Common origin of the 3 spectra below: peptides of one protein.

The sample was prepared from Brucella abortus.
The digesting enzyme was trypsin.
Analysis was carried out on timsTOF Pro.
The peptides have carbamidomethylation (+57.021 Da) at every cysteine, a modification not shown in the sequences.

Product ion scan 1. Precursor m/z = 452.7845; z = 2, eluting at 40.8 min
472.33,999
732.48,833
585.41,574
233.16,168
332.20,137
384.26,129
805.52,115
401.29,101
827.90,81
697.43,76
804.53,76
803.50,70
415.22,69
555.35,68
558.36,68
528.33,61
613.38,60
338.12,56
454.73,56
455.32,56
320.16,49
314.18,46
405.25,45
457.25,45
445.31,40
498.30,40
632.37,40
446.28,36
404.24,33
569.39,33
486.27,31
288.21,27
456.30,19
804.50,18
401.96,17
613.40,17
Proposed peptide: TAFIALIR (prob. 99%)
Peak identities:
472.33,999 (y4)
732.48,833 (y6)
585.41,574 (y5)
233.16,168 (unknown)
332.20,137 (internal AFI)
384.26,129 (y3-NH3)
805.52,115 (unknown)
401.29,101 (y3)
827.90,81 (unknown)
697.43,76 (unknown)
804.53,76 (unknown)
803.50,70 (y7)
415.22,69 (unknown)
555.35,68 (unknown)
558.36,68 (unknown)
528.33,61 (unknown)
613.38,60 (unknown)
338.12,56 (unknown)
454.73,56 (unknown)
455.32,56 (unknown)
320.16,49 (b3)
314.18,46 (unknown)
405.25,45 (unknown)
457.25,45 (unknown)
445.31,40 (unknown)
498.30,40 (unknown)
632.37,40 (unknown)
446.28,36 (unknown)
404.24,33 (unknown)
569.39,33 (unknown)
486.27,31 (b5-H2O)
288.21,27 (y2)
456.30,19 (unknown)
804.50,18 (unknown)
401.96,17 (unknown)
613.40,17 (unknown)

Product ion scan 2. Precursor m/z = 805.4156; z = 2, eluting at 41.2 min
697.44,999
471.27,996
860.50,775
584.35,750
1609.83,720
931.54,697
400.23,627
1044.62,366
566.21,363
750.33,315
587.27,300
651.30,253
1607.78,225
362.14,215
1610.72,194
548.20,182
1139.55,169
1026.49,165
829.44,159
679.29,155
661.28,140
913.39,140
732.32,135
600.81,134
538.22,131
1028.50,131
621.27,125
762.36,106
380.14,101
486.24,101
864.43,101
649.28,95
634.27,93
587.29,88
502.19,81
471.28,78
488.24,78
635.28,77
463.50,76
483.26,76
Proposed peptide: YTDGELAYILAPQR (prob. 99%)
Peak identities:
697.44,999 (y6)
471.27,996 (y4)
860.50,775 (y7)
584.35,750 (y5)
1609.83,720 (parent)
931.54,697 (y8)
400.23,627 (y3)
1044.62,366 (y9)
566.21,363 (b5)
750.33,315 (b7)
587.27,300 (unknown)
651.30,253 (a6)
1607.78,225 (unknown)
362.14,215 (b3-H2O)
1610.72,194 (unknown)
548.20,182 (b5-H2O)
1139.55,169 (b10)
1026.49,165 (b9)
829.44,159 (unknown)
679.29,155 (b6)
661.28,140 (b6-H2O)
913.39,140 (b8)
732.32,135 (b7-H2O)
600.81,134 (unknown)
538.22,131 (unknown)
1028.50,131 (unknown)
621.27,125 (unknown)
762.36,106 (unknown)
380.14,101 (b3)
486.24,101 (unknown)
864.43,101 (unknown)
649.28,95 (unknown)
634.27,93 (unknown)
587.29,88 (unknown)
502.19,81 (unknown)
471.28,78 (unknown)
488.24,78 (unknown)
635.28,77 (unknown)
463.50,76 (unknown)
483.26,76 (unknown)

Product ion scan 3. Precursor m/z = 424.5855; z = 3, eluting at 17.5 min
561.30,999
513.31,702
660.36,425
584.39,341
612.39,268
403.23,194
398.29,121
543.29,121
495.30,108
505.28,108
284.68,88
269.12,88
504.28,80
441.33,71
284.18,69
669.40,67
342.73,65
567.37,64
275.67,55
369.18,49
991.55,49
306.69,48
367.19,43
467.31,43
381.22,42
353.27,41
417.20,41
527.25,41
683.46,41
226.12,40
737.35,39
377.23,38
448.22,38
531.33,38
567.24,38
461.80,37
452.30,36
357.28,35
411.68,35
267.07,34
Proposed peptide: RKLDVVGTVER (prob. 99%)
Peak identities:
561.30,999 (y5)
513.31,702 (b4)
660.36,425 (y6)
584.39,341 (a5)
612.39,268 (b5)
403.23,194 (y3)
398.29,121 (b3)
543.29,121 (y5-H2O)
495.30,108 (b4-H2O)
505.28,108 (unknown)
284.68,88 (unknown)
269.12,88 (unknown)
504.28,80 (y4)
441.33,71 (unknown)
284.18,69 (unknown)
669.40,67 (unknown)
342.73,65 (unknown)
567.37,64 (unknown)
275.67,55 (unknown)
369.18,49 (unknown)
991.55,49 (unknown)
306.69,48 (b5++)
367.19,43 (unknown)
467.31,43 (unknown)
381.22,42 (unknown)
353.27,41 (unknown)
417.20,41 (unknown)
527.25,41 (unknown)
683.46,41 (unknown)
226.12,40 (unknown)
737.35,39 (unknown)
377.23,38 (unknown)
448.22,38 (unknown)
531.33,38 (unknown)
567.24,38 (unknown)
461.80,37 (unknown)
452.30,36 (unknown)
357.28,35 (unknown)
411.68,35 (unknown)
267.07,34 (unknown)

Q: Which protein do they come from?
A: Large ribosomal subunit protein uL2 (rplB, Q57CR1).

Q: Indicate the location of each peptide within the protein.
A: RKLDVVGTVER (70-80), TAFIALIR (88-95), YTDGELAYILAPQR (96-109).

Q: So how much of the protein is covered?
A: 33 of 277 residues (12%).